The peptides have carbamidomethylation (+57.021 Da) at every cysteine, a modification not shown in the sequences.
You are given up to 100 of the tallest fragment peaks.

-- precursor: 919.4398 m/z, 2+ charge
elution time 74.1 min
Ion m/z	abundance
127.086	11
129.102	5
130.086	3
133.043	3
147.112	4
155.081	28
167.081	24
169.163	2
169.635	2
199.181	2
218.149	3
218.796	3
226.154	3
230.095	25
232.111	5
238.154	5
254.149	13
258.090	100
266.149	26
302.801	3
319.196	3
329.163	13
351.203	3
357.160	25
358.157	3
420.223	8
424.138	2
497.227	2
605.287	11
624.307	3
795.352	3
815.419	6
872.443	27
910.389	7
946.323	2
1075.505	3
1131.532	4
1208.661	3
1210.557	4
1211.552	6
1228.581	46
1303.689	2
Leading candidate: [Delta:H(2)C(2)]-AGVPCVPGSDGPLGNDTAK
Match confidence: 85%
Next best: none of these (15%)
Modified residues: an acetaldehyde adduct on the N-terminus | Bond coverage: 11 of 18 | Protein: Biotin carboxylase (accC, B4EX26) | Residues: 126-144 | Observed mass: 1836.865 Da | Order taken from the database: A1-G2, C5-V6, G8-D10, P12-L13, G14-D16
Peaks accounted for: a2 = 127.086; y1-H2O = 129.102; y1-NH3 = 130.086; immonium C(cam) = 133.043; y1 = 147.112; b2 = 155.081; y2 = 218.149; a3 = 226.154; b3 = 254.149; y3 = 319.196; b4 = 351.203; internal-VPC = 357.160; y6 = 605.287; y8 = 815.419; y9 = 872.443; y12 = 1131.532; y13-H2O = 1210.557; y13-NH3 = 1211.552; y13 = 1228.581

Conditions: The study's record names Candida albicans and Proteus mirabilis HI4320. The sample: strain: HI4320; medium: KBM cell culture medium; treatment: none (unconditioned medium); time: 5 h. Proteins were digested with trypsin. The instrument used was Q Exactive HF.